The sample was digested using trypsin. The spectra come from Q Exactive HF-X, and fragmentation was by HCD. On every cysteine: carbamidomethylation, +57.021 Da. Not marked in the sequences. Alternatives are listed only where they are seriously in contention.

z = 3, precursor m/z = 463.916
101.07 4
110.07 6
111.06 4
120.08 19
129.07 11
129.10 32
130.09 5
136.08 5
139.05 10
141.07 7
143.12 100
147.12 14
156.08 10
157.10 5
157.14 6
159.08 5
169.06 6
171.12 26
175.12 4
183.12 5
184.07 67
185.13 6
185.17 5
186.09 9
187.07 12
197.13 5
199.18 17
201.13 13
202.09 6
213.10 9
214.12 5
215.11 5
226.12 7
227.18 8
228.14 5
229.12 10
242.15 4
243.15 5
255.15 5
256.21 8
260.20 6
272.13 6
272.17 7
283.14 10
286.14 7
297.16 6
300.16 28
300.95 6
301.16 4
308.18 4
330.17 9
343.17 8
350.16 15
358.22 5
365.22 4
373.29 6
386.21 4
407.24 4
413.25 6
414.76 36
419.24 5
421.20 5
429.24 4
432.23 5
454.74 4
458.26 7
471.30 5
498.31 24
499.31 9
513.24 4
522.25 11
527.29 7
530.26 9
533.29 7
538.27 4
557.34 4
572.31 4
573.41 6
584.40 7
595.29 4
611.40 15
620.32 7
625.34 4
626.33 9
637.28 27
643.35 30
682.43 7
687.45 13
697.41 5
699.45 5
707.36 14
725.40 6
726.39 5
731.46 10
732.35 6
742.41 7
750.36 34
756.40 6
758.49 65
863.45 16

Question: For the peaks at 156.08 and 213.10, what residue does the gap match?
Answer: Difference 57.02, in line with glycine (G) (residue mass 57.02).

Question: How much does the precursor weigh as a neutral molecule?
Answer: 1388.726 Da; that is (m/z − 1.00728) times 3.

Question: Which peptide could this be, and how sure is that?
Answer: AGVDALIIDTAHGH (confidence 0.99)

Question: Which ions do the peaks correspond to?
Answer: 101.07 is a2 | 110.07 is imm. H | 111.06 is b2-H2O | 129.07 is b2 | 156.08 is y1 | 213.10 is y2 | 228.14 is b3 | 343.17 is b4 | 350.16 is y3 | 421.20 is y4 | 432.23 is y8++ | 522.25 is y5 | 527.29 is b6 | 637.28 is y6 | 732.35 is y7-H2O | 750.36 is y7 | 863.45 is y8

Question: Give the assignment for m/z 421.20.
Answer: Assignment for m/z 421.20: y4, i.e. the last 4 residues (AHGH), charge 1+.

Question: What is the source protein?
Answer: Inosine-5'-monophosphate dehydrogenase (guaB, A0A1D2KFH5, Brochothrix thermosphacta), residues 243 to 256.

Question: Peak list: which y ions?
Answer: y1, y2, y3, y4, y5, y6, y7 and y8.